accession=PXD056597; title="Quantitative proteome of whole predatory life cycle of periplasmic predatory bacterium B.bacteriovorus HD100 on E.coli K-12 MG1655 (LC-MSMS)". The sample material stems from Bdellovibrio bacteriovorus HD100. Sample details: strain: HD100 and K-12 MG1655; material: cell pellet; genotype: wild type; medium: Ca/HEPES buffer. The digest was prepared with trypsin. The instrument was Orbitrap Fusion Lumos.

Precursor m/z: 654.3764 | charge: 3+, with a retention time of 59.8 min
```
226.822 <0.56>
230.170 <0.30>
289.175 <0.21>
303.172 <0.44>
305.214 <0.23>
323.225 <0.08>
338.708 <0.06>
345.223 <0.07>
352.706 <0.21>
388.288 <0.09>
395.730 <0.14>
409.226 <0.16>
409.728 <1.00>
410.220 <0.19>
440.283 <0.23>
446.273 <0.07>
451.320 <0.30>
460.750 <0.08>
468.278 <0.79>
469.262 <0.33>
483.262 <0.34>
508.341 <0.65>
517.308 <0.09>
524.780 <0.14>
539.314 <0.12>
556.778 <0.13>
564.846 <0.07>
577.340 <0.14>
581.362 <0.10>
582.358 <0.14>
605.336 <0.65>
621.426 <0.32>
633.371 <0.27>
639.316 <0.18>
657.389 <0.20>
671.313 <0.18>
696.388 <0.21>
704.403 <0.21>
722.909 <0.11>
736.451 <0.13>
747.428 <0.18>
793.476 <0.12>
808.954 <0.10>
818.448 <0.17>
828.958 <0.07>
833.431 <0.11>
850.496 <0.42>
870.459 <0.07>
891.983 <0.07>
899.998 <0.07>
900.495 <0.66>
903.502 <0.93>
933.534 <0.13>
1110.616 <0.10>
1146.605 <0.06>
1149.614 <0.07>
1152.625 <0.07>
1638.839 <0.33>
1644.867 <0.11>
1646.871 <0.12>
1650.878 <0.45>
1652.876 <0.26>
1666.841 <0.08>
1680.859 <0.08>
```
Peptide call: [TMTpro]-YLDK[TMTpro]GQMATIGR
Estimated confidence: 0.99
Lower-ranked matches: none close
Modified residues: a TMTpro tag on the N-terminus and a TMTpro tag on K4
Precursor error: +0.6 ppm
Explained intensity: 19%
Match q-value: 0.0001
Protein match: NADH:ubiquinone reductase (non-electrogenic) (ndh, Q6MQX0)
Protein's organism: Bdellovibrio bacteriovorus
Precursor neutral mass: 1960.107 Da
Residues the ladder does not order: G5-Q6, I10-R12
Peak labels:
```
226.822 <0.56> [?]
230.170 <0.30> [?]
289.175 <0.21> [?]
303.172 <0.44> [?]
305.214 <0.23> [intact tag]
323.225 <0.08> [?]
338.708 <0.06> [?]
345.223 <0.07> [y3]
352.706 <0.21> [?]
388.288 <0.09> [?]
395.730 <0.14> [?]
409.226 <0.16> [?]
409.728 <1.00> [?]
410.220 <0.19> [?]
440.283 <0.23> [a1]
446.273 <0.07> [y4]
451.320 <0.30> [?]
460.750 <0.08> [?]
468.278 <0.79> [b1]
469.262 <0.33> [?]
483.262 <0.34> [?]
508.341 <0.65> [?]
517.308 <0.09> [y5]
524.780 <0.14> [?]
539.314 <0.12> [?]
556.778 <0.13> [?]
564.846 <0.07> [b4²⁺]
577.340 <0.14> [?]
581.362 <0.10> [b2]
582.358 <0.14> [?]
605.336 <0.65> [?]
621.426 <0.32> [?]
633.371 <0.27> [y9²⁺]
639.316 <0.18> [?]
657.389 <0.20> [b6²⁺]
671.313 <0.18> [?]
696.388 <0.21> [b3]
704.403 <0.21> [?]
722.909 <0.11> [b7²⁺]
736.451 <0.13> [?]
747.428 <0.18> [y11²⁺]
793.476 <0.12> [?]
808.954 <0.10> [b9²⁺]
818.448 <0.17> [?]
828.958 <0.07> [?]
833.431 <0.11> [y8]
850.496 <0.42> [?]
870.459 <0.07> [?]
891.983 <0.07> [?]
899.998 <0.07> [?]
900.495 <0.66> [?]
903.502 <0.93> [?]
933.534 <0.13> [?]
1110.616 <0.10> [?]
1146.605 <0.06> [?]
1149.614 <0.07> [?]
1152.625 <0.07> [?]
1638.839 <0.33> [?]
1644.867 <0.11> [?]
1646.871 <0.12> [?]
1650.878 <0.45> [?]
1652.876 <0.26> [?]
1666.841 <0.08> [?]
1680.859 <0.08> [?]
```
Likely co-fragmented peptide: [TMTpro]-YHVNFM[Oxidation]GGDLGK[TMTpro]/3 at m/z 654.69, with 451.32 [y1], 508.34 [y2], 605.34 [b2], 621.43 [y3], 704.40 [b3], 736.45 [y4], 793.48 [y5], 818.45 [b4], 850.50 [y6]